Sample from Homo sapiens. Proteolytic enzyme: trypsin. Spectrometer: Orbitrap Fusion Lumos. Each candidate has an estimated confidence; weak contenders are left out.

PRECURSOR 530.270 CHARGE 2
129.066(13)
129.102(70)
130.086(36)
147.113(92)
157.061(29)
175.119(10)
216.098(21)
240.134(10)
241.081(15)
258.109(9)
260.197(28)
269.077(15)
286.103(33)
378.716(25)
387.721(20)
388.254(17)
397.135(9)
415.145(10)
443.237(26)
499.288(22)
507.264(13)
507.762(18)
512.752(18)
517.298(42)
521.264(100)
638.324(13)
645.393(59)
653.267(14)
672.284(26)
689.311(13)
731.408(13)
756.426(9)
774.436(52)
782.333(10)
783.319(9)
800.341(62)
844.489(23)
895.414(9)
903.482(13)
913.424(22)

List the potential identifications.
[Formyl]-QEEKEQIK, 90%

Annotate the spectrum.
m/z 521.264: p-H2O(2+)
m/z 147.113: y1
m/z 129.102: y1-H2O
m/z 800.341: b6
m/z 645.393: y5
m/z 774.436: y6
m/z 517.298: y4
m/z 130.086: y1-NH3
m/z 286.103: b2
m/z 157.061: b1
m/z 260.197: y2
m/z 443.237: y7-H2O(2+)
m/z 672.284: b5
m/z 378.716: y6-H2O(2+)
m/z 499.288: y4-H2O
m/z 913.424: b7
m/z 387.721: y6(2+)
m/z 388.254: y3
m/z 269.077: b2-NH3
m/z 129.066: a1
m/z 903.482: y7
m/z 415.145: b3
m/z 782.333: b6-H2O
m/z 258.109: a2
m/z 783.319: b6-NH3
m/z 756.426: y6-H2O
m/z 397.135: b3-H2O
m/z 895.414: b7-H2O

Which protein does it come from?
Keratin, type II cuticular Hb3 (KRT83, P78385), residues 109 to 116 (shared; other genes: 3).